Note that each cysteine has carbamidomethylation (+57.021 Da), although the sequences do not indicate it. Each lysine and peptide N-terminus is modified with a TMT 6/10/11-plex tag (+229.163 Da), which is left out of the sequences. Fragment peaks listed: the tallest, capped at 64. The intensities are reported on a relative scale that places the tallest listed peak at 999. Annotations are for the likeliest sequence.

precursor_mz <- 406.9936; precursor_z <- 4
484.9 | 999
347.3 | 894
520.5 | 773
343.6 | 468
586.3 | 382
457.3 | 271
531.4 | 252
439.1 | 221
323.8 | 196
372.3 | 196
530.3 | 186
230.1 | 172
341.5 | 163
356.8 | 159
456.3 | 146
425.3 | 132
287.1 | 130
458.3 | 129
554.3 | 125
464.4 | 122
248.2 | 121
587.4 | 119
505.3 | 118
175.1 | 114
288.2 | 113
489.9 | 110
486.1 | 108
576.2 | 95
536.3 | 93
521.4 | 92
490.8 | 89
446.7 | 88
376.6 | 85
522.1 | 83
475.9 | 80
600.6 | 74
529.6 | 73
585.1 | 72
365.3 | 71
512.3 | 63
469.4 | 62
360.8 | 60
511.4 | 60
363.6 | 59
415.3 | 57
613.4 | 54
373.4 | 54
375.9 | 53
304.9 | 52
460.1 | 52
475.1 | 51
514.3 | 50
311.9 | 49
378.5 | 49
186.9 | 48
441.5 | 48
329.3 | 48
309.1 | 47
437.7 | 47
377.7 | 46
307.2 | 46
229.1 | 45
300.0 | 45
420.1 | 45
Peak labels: 175.1 is y1 +R | 288.2 is y2 +L | 425.3 is y3 +H | 554.3 is y4 +E | 456.3 is y5^2 +K | 484.9 is y6^2 +G | 520.5 is y7^2 +A | 347.3 is y7^3 | 613.4 is y9^2 +GE | 457.3 is b3 +GLG | 586.3 is b4 +E | 372.3 is a2 | 536.3 is b7^2 or y4-H2O | 587.4 is b4 isotope
Interpretation: GLGEAGKEHLR, probability 0.99
Modifications: only the fixed ones
Monoisotopic mass: 1623.9462 Da
Intensity explained: 48%
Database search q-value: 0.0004
Source protein: Protein-serine/threonine kinase (PCAL00307_LOCUS20757, A0A7S4EDH2)
Species: Pelagomonas calceolata
Measured neutral mass: 1623.945 Da
Order not fixed by the main ion series: G1-L2

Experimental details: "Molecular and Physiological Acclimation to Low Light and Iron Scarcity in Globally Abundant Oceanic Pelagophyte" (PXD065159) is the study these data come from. Source organism: Pelagomonas calceolata. The study examines how the marine pelagophyte Pelagomonas calceolata acclimates to combined iron and light limitation. Cultures grown at high or low light and iron replete, deplete, or iron-resupplied were sampled at day and night for TMT-labelled proteomics, pooled into five TMT 10-plex sets with internal reference channels and fractionated by high-pH chromatography. Experimental condition: strain: CCMP1756; material: cells; medium: Aquil synthetic seawater; mixed conditions: iron replete, deplete and resupply at high and low light, day and night, plus pooled reference; fraction: 9. Enzyme: trypsin. Recorded with CID fragmentation (instrument: LTQ Orbitrap Velos). Fragment masses are of low resolution, good to about 0.5 m/z.